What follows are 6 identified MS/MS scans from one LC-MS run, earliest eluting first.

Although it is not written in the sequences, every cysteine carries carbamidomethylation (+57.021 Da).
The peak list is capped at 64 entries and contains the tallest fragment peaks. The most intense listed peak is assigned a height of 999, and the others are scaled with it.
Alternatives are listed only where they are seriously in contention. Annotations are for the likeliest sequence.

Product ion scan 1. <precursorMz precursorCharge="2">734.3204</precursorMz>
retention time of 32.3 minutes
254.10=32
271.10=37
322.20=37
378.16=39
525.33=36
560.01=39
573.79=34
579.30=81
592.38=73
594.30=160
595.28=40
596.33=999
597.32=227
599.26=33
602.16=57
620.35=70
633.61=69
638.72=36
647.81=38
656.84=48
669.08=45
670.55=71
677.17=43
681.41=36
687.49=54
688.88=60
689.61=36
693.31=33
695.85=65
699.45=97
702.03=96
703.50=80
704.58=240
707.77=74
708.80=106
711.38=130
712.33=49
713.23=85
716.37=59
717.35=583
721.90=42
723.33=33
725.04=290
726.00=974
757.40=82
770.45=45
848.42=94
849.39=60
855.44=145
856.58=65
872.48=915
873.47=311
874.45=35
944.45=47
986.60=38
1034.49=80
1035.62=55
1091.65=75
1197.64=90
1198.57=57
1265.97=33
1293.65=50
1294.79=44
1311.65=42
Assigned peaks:
y2 +FR: 322.20
y4 +NC: 596.33
y5 +D: 711.38
y6 +H: 848.42
y7 +W: 1034.49
y8 +Y: 1197.64
y8++: 599.26
b2 +NR: 271.10
b4 +YW: 620.35
b5 +H: 757.40
b6 +D: 872.48
b7 +N: 986.60
b9 +CF: 1293.65
y4-NH3: 579.30
y5-H2O: 693.31
b2-NH3: 254.10
b6-NH3: 855.44
a4: 592.38
y4 isotope: 597.32
y5 isotope: 712.33
y6 isotope: 849.39
b6-NH3 isotope: 856.58
b6 isotope: 873.47
y7 isotope: 1035.62
y8 isotope: 1198.57
b9 isotope: 1294.79
Candidate: NRYWHDNCFR - 99%
Mods: only the fixed ones
Precursor mass error: +0.0 ppm
Matched intensity: 49%

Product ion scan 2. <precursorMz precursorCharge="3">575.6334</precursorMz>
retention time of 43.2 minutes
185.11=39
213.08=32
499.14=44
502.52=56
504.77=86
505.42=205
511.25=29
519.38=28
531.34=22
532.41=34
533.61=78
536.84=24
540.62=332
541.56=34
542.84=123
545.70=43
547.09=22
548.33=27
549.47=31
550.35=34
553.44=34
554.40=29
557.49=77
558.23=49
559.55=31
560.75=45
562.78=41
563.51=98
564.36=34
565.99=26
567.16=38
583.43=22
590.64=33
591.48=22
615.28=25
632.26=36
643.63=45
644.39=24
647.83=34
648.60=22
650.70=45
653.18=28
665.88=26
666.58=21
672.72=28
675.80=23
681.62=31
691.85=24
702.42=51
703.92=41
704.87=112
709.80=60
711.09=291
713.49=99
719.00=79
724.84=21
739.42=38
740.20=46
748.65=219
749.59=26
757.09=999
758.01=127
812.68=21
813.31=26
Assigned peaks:
y4: 550.35
y12++: 713.49
y13++ +S: 757.09
y14+++ +I: 542.84
b2 +VI: 213.08
Candidate: VISMEKGGNMKEVFR - 99%
Mods: none
Precursor mass error: +2.0 ppm
Matched intensity: 28%

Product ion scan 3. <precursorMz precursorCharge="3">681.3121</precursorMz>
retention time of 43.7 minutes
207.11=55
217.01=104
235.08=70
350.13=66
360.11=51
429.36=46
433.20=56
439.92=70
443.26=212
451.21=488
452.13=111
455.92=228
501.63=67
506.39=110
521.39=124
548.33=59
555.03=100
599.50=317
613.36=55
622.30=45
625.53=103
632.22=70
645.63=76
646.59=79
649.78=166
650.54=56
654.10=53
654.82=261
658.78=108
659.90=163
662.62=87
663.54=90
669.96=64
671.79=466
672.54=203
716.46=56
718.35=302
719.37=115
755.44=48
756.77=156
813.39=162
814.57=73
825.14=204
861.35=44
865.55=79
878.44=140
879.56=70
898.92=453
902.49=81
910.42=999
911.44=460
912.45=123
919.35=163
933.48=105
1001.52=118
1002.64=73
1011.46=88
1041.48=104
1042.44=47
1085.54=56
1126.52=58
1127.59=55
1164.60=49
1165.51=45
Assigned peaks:
y4: 506.39
y6 +PD: 718.35
y7 +C: 878.44
y7++: 439.92
y8 +Y: 1041.48
y8++: 521.39
y12++: 756.77
y13++ +H: 825.14
y14+++ +F: 599.50
b7: 902.49
b8 +V: 1001.52
b8++: 501.63
b9 +Y: 1164.60
y7-NH3: 861.35
y6 isotope: 719.37
y7 isotope: 879.56
b8 isotope: 1002.64
y8 isotope: 1042.44
b9 isotope: 1165.51
Candidate: FVFHNEQVYCPDCAKK - 99%
Mods: only the fixed ones
Precursor mass error: -2.0 ppm
Matched intensity: 25%

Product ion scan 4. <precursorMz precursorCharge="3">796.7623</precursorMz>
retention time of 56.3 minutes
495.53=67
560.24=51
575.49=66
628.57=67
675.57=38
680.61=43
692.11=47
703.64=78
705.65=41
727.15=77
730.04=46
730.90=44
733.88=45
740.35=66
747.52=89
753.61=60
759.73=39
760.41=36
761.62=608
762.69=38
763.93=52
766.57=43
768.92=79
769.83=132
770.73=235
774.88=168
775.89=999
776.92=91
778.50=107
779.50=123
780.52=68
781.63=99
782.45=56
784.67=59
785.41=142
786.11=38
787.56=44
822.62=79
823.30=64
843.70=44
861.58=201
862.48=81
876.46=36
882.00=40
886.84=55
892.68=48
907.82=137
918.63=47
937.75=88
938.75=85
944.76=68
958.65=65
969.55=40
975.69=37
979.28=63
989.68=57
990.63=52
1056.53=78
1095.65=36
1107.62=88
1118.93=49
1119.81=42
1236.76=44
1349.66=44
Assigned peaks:
y5: 575.49
y7 +GD: 747.52
y8 +N: 861.58
y9 +K: 989.68
y15++: 822.62
b17++: 907.82
y8 isotope: 862.48
Candidate: [Gln->pyro-Glu]-QVASM[Oxidation]TKPTTIIEKNGDTITIK - 90%
Mods: cyclisation to pyroglutamate on the N-terminus and oxidation on M5
Precursor mass error: +1.4 ppm
Matched intensity: 12%

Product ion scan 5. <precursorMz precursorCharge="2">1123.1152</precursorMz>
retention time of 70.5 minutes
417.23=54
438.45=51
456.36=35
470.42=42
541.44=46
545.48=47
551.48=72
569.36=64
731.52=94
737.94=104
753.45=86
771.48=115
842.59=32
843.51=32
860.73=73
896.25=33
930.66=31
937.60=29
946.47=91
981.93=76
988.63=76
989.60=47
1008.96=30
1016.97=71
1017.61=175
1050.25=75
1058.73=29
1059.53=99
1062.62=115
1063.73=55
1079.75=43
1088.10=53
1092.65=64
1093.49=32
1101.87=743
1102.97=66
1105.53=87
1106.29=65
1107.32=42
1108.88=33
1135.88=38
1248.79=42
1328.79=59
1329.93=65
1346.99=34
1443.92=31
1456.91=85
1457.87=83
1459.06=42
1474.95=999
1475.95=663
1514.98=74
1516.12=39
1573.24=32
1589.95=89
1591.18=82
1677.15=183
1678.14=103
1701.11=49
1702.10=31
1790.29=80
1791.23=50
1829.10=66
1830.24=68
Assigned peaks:
y4: 417.23
y5 +K: 545.48
y6 +W: 731.52
y7 +E: 860.73
y8 +K: 988.63
y9 +F: 1135.88
y10 +L: 1248.79
y12 +PE: 1474.95
y12++: 737.94
y13 +D: 1589.95
y14 +S: 1677.15
y15 +L: 1790.29
y16++ +T: 946.47
y17++ +A: 981.93
b5: 456.36
b6 +L: 569.36
b8 +SD: 771.48
b14: 1514.98
b15 +W: 1701.11
b16 +K: 1829.10
y7-H2O: 842.59
y7-NH3: 843.51
y12-H2O: 1456.91
b5-H2O: 438.45
b6-H2O: 551.48
b8-H2O: 753.45
b11-H2O: 1092.65
a6: 541.44
y8 isotope: 989.60
b11-H2O isotope: 1093.49
y12-H2O isotope: 1457.87
y12 isotope: 1475.95
b14 isotope: 1516.12
y14 isotope: 1678.14
b15 isotope: 1702.10
y15 isotope: 1791.23
b16 isotope: 1830.24
Candidate: IVAATLSDPELFKEWKGNVK - 99%
Mods: none
Precursor mass error: +0.2 ppm
Matched intensity: 64%

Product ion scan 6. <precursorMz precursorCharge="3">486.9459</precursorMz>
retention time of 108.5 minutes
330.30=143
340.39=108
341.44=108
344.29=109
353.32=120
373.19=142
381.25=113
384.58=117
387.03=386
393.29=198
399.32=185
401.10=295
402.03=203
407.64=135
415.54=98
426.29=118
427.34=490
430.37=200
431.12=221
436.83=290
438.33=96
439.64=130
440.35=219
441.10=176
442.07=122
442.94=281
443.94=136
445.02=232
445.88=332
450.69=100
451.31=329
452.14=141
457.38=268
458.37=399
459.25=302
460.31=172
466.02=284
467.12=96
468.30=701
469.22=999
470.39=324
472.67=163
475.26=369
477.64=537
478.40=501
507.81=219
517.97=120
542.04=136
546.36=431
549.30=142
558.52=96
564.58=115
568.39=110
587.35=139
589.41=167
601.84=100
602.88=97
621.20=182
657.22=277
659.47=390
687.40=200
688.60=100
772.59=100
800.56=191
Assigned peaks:
y6: 659.47
y6++: 330.30
y7 +L: 772.59
y7++: 387.03
y11++: 601.84
b6: 687.40
b8++ +LT: 451.31
b6++ or b3: 344.29
y5 or y10++: 558.52
b6 isotope: 688.60
Candidate: QQSDEVLTVIKAK - 98%
Mods: none
Precursor mass error: +4.7 ppm
Matched intensity: 13%

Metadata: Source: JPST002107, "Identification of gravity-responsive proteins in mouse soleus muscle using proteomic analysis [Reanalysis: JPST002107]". Sample origin: Mus musculus. The peptides come from proteins digested with trypsin. Tandem mass spectra were obtained on LTQ Orbitrap Elite by means of CID fragmentation. Fragments were measured at unit resolution, so match them within 0.5 m/z.